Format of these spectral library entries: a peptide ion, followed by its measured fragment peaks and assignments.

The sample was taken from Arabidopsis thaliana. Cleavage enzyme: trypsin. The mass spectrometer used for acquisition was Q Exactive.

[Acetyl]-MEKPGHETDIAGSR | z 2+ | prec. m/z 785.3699
1) 146.063	1 [a_1]
2) 147.112	2
3) 174.058	2 [b_1]
4) 175.118	2 [y_1]
5) 187.143	3
6) 217.133	8
7) 240.134	24 [internal-EK-H2O]
8) 245.127	7
9) 258.144	4 [internal-EK]
10) 262.141	1
11) 277.116	2
12) 303.100	1 [b_2]
13) 319.170	1 [y_3]
14) 362.168	1
15) 374.170	15
16) 390.205	2 [y_4]
17) 421.186	1
18) 425.201	2
19) 459.258	2
20) 475.248	2
21) 487.256	5
22) 493.238	6 [y_9++]
23) 503.292	15 [y_5]
24) 524.267	3
25) 528.239	2
26) 561.264	1 [y_11-H2O++]
27) 561.771	2
28) 570.273	30 [y_11++]
29) 599.285	2
30) 603.303	3
31) 613.281	1
32) 615.306	2
33) 625.815	2
34) 634.319	20 [y_12++]
35) 637.254	2 [internal-PGHETD]
36) 663.815	5
37) 677.302	2
38) 690.338	2
39) 698.840	8 [y_13++]
40) 719.366	6 [y_7]
41) 722.327	3 [b_6]
42) 740.367	5
43) 768.347	2
44) 776.365	20 [parent-H2O++]
45) 831.372	1
46) 848.407	9 [y_8]
47) 851.368	3 [b_7]
48) 869.405	2
49) 927.348	1
50) 956.440	12
51) 968.452	1
52) 985.460	7 [y_9]
53) 989.016	1
54) 1000.404	2
55) 1042.484	9 [y_10]
56) 1067.449	10 [b_9]
57) 1084.499	10
58) 1096.495	4
59) 1125.589	1
60) 1139.540	100 [y_11]
61) 1197.575	5
62) 1308.616	2
63) 1326.624	6
64) 1357.493	3
Confidence in the match: almost certain, 99%

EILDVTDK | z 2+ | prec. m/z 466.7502
1) 141.101	2
2) 147.113	15 [y_1]
3) 169.132	4
4) 170.117	6
5) 173.092	3
6) 173.127	9 [internal-VT-CO]
7) 175.119	4
8) 183.125	9
9) 185.164	5
10) 187.126	15
11) 194.037	2
12) 197.126	48
13) 199.180	4
14) 200.139	5
15) 201.121	14 [internal-VT]
16) 203.103	3
17) 211.593	2
18) 215.105	3
19) 215.138	62 [a_2]
20) 219.133	7
21) 221.129	7
22) 225.122	6 [b_2-H2O]
23) 229.117	17 [internal-LD]
24) 243.132	10 [b_2]
25) 244.127	2 [y_2-H2O]
26) 249.124	4
27) 262.140	21 [y_2]
28) 276.154	3
29) 318.687	4
30) 319.161	3
31) 338.207	10 [b_3-H2O]
32) 345.176	4 [y_3-H2O]
33) 345.687	7 [y_6++]
34) 361.025	9
35) 363.023	13
36) 363.186	53 [y_3]
37) 396.079	9
38) 407.226	4
39) 433.086	9
40) 435.213	5
41) 444.244	7 [y_4-H2O]
42) 449.235	5
43) 453.232	7 [b_4-H2O]
44) 462.253	50 [y_4]
45) 537.316	4
46) 559.266	6 [y_5-H2O]
47) 560.253	3 [y_5-NH3]
48) 577.281	100 [y_5]
49) 601.368	5
50) 602.368	10
51) 615.233	4
52) 636.360	7
53) 647.341	5
54) 653.344	7 [b_6-H2O]
55) 682.424	8
56) 690.366	92 [y_6]
57) 701.392	6
58) 721.317	5
59) 730.407	6
60) 731.406	21
61) 746.419	6
62) 766.429	7
63) 832.458	12
Confidence in the match: almost certain, 99%

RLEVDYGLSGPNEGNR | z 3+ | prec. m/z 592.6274
1) 175.118	6 [y_1]
2) 187.144	10
3) 212.102	4 [internal-PN]
4) 215.139	18 [internal-LE-CO]
5) 219.113	4
6) 230.081	20
7) 243.134	20 [internal-LE]
8) 255.145	3
9) 272.169	3
10) 298.176	4
11) 309.179	10
12) 311.105	4
13) 326.170	15
14) 335.151	6 [y_6-NH3++]
15) 343.665	38 [y_6++]
16) 344.186	10
17) 346.183	15 [y_3]
18) 372.175	7 [y_7++]
19) 399.236	3 [b_3]
20) 411.259	3
21) 415.693	4 [y_8++]
22) 417.210	6 [b_7++]
23) 439.253	4
24) 440.260	17
25) 451.264	13
26) 462.271	5
27) 475.226	9 [y_4]
28) 498.300	3 [b_4]
29) 508.274	6
30) 511.191	5
31) 517.770	3
32) 521.294	12
33) 526.286	3
34) 527.293	36
35) 529.230	4
36) 536.755	3
37) 560.222	8
38) 572.245	5 [y_5-NH3]
39) 584.275	11
40) 589.267	15 [y_5]
41) 613.329	49 [b_5]
42) 626.364	24
43) 686.318	39 [y_6]
44) 727.407	70
45) 743.340	45 [y_7]
46) 776.393	11 [b_6]
47) 802.299	6
48) 804.472	8
49) 809.337	14
50) 813.357	4 [y_8-NH3]
51) 815.403	4 [b_7-H2O]
52) 830.373	77 [y_8]
53) 833.412	100 [b_7]
54) 840.495	13
55) 873.332	20
56) 900.516	4
57) 918.499	17 [a_8]
58) 941.538	31
59) 946.504	24 [b_8]
60) 1006.542	4
61) 1033.536	7 [b_9]
62) 1071.571	6
63) 1090.554	11 [b_10]
64) 1147.604	4
Confidence in the match: almost certain, 99%

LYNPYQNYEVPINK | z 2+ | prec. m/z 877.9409
1) 147.112	4 [y_1]
2) 175.119	4
3) 183.149	4
4) 226.118	4
5) 233.129	9 [internal-PY-CO]
6) 243.120	3
7) 244.129	5 [y_2-NH3]
8) 249.159	34 [a_2]
9) 261.121	5 [internal-PY]
10) 261.155	25 [y_2]
11) 277.154	24 [b_2]
12) 278.113	10 [internal-YN]
13) 325.187	7 [internal-PIN]
14) 358.138	3
15) 374.241	3 [y_3]
16) 375.167	6 [internal-YNP]
17) 389.182	14 [internal-PYQ]
18) 391.196	16 [b_3]
19) 453.280	5 [y_4-H2O]
20) 454.264	3 [y_4-NH3]
21) 471.292	100 [y_4]
22) 503.223	8 [internal-NPYQ]
23) 505.260	5
24) 550.839	31
25) 570.359	14 [y_5]
26) 617.267	4
27) 625.341	3
28) 634.287	6 [b_5-NH3]
29) 666.289	6 [internal-PYQNY]
30) 674.332	5 [y_11-NH3++]
31) 682.845	39 [y_11++]
32) 699.405	8 [y_6]
33) 722.830	3
34) 731.350	3 [y_12-NH3++]
35) 739.866	17 [y_12++]
36) 754.386	3
37) 768.870	3
38) 795.331	8 [internal-PYQNYE]
39) 799.392	4
40) 855.425	5
41) 862.466	8 [y_7]
42) 869.429	7 [parent-NH3++]
43) 894.399	19
44) 909.369	4
45) 929.419	9
46) 952.479	6
47) 976.510	23 [y_8]
48) 986.459	5
49) 991.427	5
50) 1008.440	8
51) 1009.493	9
52) 1050.991	4
53) 1056.476	4 [b_8]
54) 1087.529	5 [y_9-NH3]
55) 1104.563	21 [y_9]
56) 1135.505	8
57) 1138.540	4
58) 1185.531	4 [b_9]
59) 1267.615	12
60) 1347.665	5 [y_11-NH3]
61) 1364.684	59 [y_11]
62) 1478.728	13 [y_12]
63) 1536.729	5
64) 1652.769	8
Confidence in the match: almost certain, 99%